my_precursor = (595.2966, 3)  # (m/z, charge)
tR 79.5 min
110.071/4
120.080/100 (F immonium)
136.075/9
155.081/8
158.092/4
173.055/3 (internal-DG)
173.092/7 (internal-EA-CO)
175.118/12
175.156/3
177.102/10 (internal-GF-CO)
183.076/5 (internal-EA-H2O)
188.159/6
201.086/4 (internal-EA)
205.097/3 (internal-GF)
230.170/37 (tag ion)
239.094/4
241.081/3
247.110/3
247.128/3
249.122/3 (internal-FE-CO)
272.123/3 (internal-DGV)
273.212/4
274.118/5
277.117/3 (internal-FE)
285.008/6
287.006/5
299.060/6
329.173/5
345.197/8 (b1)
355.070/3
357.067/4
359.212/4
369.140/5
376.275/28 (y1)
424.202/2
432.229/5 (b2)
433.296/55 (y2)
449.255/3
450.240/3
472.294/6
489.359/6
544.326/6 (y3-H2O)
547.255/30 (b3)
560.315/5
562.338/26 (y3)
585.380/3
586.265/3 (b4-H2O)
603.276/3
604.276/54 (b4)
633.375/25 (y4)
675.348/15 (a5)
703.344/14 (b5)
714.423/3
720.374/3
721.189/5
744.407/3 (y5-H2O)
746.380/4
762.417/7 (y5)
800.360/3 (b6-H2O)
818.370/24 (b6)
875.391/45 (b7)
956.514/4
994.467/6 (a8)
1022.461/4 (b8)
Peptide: (tmt)-DSDGVDGFEAEGK(tmt)
Confidence: very strong
Modifications: a TMT 6/10/11-plex tag on the N-terminus and a TMT 6/10/11-plex tag on K13
Formula: C70[13C]8H120N16[15N]2O29
Precursor error: +0.1 ppm
Explained intensity: 78%
Protein match: Zinc finger RNA-binding protein (ZFR, Q96KR1)
Protein's organism: Homo sapiens
Precursor neutral mass: 1782.868 Da
Residues the ladder does not order: none

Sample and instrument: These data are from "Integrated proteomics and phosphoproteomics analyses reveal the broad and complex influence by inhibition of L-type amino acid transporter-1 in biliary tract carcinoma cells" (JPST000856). The sample is from Homo sapiens. Conditions of this sample: strain: KKU-213; material: biliary tract cancer cells; extract: whole proteome. The protease used was trypsin. Instrument of acquisition: Q Exactive.